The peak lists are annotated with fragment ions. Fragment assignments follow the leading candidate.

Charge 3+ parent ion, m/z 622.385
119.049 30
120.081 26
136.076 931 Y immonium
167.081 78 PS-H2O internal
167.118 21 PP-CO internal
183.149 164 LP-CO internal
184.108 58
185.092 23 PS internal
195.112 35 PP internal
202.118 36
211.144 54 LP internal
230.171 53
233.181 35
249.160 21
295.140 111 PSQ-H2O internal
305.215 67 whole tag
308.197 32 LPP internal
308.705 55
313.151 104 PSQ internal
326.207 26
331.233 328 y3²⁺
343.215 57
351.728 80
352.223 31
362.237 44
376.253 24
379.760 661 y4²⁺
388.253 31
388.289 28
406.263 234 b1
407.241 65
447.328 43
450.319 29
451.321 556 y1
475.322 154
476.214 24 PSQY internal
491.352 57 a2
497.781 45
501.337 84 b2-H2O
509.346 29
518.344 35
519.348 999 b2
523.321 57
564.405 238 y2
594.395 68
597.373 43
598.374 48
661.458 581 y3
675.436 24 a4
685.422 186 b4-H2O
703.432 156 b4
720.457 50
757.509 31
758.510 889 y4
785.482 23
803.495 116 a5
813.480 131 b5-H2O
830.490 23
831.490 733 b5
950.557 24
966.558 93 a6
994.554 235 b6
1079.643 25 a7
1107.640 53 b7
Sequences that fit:
#1 (tmtpro)-TLPSQYLPPIK(tmtpro), probability 0.99
Mods: a TMTpro tag on the N-terminus and a TMTpro tag on K11
Elemental formula: C76[13C]14H147N15[15N]4O22
Calculated mass: 1864.1319 Da
Explained intensity: 85%
Bond coverage: 9 of 10
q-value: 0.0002
Protein: Mediator of RNA polymerase II transcription subunit 13 (MED13, Q9UHV7)

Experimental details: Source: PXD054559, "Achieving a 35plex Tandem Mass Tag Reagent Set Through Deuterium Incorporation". In terms of species, the sample is from Homo sapiens. Experimental condition: material: cells. The protease here was trypsin. Fragment ions were generated by HCD.